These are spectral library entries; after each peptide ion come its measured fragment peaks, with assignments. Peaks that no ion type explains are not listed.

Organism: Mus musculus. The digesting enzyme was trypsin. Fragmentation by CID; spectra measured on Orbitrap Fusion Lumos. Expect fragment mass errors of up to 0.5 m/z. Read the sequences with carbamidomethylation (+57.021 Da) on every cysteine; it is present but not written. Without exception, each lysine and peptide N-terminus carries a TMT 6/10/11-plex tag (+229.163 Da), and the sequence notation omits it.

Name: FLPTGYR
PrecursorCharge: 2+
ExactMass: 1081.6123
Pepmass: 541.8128
m/z  Intensity  assignment
175.1  18  y1
321.2  14  y2-NH3
349.2  19  a1
377.2  61  b1
378.3  13  b1 M+1
490.3  100  b2
491.3  19  b2 M+1
496.3  12  y4
533.0  92  parent-H2O^2+
593.3  70  y5
688.5  41  b4
706.4  42  y6
745.5  64  b5
746.5  15  b5 M+1
908.6  46  b6
Certainty: 0.98